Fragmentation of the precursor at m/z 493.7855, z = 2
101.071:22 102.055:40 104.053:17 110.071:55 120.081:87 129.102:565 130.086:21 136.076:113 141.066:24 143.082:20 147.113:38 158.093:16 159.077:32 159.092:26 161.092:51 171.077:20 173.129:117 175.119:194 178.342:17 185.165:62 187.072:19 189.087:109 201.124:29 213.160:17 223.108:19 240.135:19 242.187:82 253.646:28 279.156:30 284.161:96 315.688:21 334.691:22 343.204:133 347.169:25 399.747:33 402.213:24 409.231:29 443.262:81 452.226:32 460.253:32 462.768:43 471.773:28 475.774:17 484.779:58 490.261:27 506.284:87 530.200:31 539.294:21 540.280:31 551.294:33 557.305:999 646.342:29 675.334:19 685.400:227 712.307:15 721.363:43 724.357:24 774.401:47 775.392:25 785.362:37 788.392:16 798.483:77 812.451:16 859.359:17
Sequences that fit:
  TSIKPLGDR | 0.99
Precursor mass error: +0.8 ppm
Explained intensity: 57%
Bond coverage: 7 of 8
Protein match: 20 kDa chaperonin, chloroplastic (CPN20, O65282)
Residues: 60-68
Neutral mass: 985.556 Da
Order taken from the database: G7-D8
Annotation: 158.09 (y1-NH3) | 161.09 (a2) | 171.08 (b2-H2O) | 173.13 (internal-SI-CO) | 175.12 (y1) | 189.09 (b2) | 201.12 (internal-SI) | 242.19 (internal-IK) | 279.16 (y5(2+)) | 284.16 (b3-H2O) | 334.69 (y6-NH3(2+)) | 343.20 (y6(2+)) | 347.17 (y3) | 399.75 (y7(2+)) | 443.26 (y8(2+)) | 460.25 (y4) | 484.78 (precursor-H2O(2+)) | 539.29 (y5-H2O) | 540.28 (y5-NH3) | 557.31 (y5) | 685.40 (y6) | 798.48 (y7) | 812.45 (b8)

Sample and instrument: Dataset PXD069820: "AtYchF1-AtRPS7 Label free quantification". Organism: Arabidopsis thaliana. Protein cleavage by trypsin. The peptide ions were fragmented by HCD; the mass spectrometer was Orbitrap Fusion Lumos.